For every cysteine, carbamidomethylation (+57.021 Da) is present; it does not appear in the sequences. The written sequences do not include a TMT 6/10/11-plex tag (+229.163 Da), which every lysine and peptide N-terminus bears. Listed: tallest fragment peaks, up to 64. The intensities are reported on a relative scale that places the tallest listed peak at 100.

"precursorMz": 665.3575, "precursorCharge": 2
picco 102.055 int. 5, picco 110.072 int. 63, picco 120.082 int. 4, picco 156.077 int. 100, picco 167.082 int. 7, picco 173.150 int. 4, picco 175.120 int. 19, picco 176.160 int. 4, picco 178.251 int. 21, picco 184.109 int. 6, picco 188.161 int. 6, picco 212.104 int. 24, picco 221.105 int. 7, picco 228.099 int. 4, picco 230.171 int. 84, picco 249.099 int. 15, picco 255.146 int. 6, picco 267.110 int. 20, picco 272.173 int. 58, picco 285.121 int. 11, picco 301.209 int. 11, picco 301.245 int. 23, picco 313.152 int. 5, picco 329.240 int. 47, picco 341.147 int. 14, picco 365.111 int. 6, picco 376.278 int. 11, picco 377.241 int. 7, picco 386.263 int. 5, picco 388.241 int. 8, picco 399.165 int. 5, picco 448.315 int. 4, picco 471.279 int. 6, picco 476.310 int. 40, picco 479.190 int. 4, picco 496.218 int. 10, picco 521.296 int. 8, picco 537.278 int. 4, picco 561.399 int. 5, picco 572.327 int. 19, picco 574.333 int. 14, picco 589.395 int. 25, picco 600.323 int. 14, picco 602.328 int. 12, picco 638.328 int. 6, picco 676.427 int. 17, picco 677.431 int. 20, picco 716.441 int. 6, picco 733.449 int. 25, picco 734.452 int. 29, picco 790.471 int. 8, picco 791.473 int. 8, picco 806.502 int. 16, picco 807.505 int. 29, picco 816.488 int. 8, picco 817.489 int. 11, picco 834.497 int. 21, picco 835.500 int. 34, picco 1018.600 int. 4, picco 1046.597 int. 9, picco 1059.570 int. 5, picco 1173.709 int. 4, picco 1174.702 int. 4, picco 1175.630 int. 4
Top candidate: VFLSGTPNEH 0.99
Modifications: only the fixed ones; Elemental formula: C57[13C]4H93N14[15N]O18; Monoisotopic mass: 1328.6928 Da; Precursor mass error: +5.8 ppm; Cleavages seen: 9 of 9; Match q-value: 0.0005; Peptide ends: one end was not made by the enzyme
Assignments:
mz,ion
102.055,E immonium
110.072,H immonium
120.082,F immonium
156.077,y1
184.109,int(PN-CO)
212.104,int(PN)
230.171,intact tag
267.110,y2-H2O
285.121,y2
301.245,a1
313.152,int(TPN)
329.240,b1
341.147,int(PNE)
399.165,y3
448.315,a2
476.310,b2
479.190,y4-NH3
496.218,y4
561.399,a3
589.395,b3
676.427,b4
733.449,b5
806.502,a6
816.488,b6-H2O
834.497,b6

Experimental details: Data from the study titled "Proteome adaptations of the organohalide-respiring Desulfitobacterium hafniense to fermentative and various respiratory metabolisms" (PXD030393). Species: Desulfitobacterium hafniense DCB-2. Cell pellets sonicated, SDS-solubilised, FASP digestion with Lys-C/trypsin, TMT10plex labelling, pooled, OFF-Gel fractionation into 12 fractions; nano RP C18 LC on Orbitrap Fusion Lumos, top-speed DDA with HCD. Proteolysis: trypsin. How were the spectra acquired? On Orbitrap Fusion Lumos, using HCD.